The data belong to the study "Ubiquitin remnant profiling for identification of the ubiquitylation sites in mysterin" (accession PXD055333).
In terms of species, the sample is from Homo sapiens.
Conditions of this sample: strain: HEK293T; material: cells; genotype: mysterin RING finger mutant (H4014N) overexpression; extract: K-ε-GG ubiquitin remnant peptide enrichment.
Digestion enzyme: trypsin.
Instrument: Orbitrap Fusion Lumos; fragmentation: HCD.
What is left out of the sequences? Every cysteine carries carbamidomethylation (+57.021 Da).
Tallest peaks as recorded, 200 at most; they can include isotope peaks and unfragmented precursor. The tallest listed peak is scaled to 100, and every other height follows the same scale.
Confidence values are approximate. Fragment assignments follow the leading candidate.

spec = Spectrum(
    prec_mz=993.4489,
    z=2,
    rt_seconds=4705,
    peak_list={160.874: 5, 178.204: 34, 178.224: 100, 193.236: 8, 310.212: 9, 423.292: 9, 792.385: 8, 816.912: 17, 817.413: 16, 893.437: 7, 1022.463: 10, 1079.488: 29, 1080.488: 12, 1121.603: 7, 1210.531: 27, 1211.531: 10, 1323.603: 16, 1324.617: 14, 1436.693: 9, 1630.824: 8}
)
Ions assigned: 1022.463 y8; 1079.488 y9; 1323.603 b10; 1080.488 y9 13C; 1324.617 b10 13C
Ranking:
1) VTWYK(gg)DGMEVTEEER, probability 0.60
Measured neutral mass: 1984.883 Da